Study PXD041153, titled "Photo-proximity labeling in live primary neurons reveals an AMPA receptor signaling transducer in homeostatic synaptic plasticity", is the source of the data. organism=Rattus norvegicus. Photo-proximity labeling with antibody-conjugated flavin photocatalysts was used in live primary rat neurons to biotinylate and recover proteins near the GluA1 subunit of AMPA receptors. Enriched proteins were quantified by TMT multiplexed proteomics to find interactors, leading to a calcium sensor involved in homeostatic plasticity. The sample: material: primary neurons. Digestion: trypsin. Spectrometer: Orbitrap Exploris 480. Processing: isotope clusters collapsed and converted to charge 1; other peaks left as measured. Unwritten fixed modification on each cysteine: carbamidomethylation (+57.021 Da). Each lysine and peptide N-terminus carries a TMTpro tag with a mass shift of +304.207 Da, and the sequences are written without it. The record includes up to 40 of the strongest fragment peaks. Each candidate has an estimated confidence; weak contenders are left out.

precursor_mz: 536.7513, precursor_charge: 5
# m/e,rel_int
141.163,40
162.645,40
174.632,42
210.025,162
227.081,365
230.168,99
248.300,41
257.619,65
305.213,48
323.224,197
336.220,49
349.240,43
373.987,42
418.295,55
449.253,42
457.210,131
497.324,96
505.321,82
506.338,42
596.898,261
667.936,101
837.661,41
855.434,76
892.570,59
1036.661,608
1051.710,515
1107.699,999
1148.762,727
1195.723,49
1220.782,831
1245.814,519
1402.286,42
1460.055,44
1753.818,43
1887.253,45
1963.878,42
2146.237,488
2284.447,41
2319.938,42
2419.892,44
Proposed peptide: GKLEAIITPPPAKK
Confidence in the match: 90%
Lower-ranked matches: -
Elemental formula: C100[13C]28H219N21[15N]8O30 | Matched intensity: 58% | Bonds covered: 6 of 13 | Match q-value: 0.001 | Protein's organism: Rattus norvegicus
What each peak is: 305.213 -> intact tag, 1036.661 -> b4, 1051.710 -> y4, 1107.699 -> b5, 1148.762 -> y5, 1220.782 -> b6, 1245.814 -> y6